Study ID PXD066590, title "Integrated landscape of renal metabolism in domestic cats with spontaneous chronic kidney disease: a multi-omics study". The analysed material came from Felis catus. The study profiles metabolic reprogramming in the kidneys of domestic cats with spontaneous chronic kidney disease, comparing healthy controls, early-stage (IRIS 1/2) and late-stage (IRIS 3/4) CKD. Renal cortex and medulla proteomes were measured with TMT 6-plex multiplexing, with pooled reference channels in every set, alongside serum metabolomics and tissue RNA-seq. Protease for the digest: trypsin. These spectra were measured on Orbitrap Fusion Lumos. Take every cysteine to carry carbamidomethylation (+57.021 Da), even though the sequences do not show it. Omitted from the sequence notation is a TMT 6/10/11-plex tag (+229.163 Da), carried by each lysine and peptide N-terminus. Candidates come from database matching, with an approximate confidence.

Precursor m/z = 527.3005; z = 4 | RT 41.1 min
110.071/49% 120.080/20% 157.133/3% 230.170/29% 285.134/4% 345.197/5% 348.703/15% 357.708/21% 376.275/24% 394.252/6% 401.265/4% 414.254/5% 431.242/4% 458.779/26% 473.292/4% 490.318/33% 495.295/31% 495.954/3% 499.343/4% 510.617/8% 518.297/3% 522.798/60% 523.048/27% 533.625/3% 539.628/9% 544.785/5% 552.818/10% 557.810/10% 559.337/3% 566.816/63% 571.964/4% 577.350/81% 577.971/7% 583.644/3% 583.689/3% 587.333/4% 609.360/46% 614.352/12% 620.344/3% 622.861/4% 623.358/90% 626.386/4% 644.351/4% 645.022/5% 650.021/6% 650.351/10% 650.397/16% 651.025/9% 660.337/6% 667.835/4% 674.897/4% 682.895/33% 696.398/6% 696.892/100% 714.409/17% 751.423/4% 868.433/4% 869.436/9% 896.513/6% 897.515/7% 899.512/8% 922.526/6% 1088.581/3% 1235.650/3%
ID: DVKDESLFHSNK (prob. 99%)
Chemical formula: C85[13C]12H155N20[15N]3O28 | Precursor error: +0.2 ppm | Residues whose order the peaks leave open: V2-K3, E5-S6
Assignments:
- 110.071: imm(H)
- 120.080: imm(F)
- 230.170: tag ion
- 285.134: int FH
- 345.197: b_1
- 348.703: y_4-H2O²⁺
- 357.708: y_4²⁺
- 376.275: y_1
- 401.265: b_3²⁺
- 431.242: y_5²⁺
- 458.779: b_4²⁺
- 473.292: y_2-NH3
- 490.318: y_2
- 510.617: b_9³⁺
- 522.798: p-H2O⁴⁺
- 523.048: p-NH3⁴⁺
- 539.628: b_10³⁺
- 557.810: b_6-H2O²⁺
- 559.337: y_3-H2O
- 566.816: b_6²⁺
- 577.350: y_3
- 614.352: b_7-H2O²⁺
- 623.358: b_7²⁺
- 696.398: y_4-H2O
- 696.892: b_8²⁺
- 714.409: y_4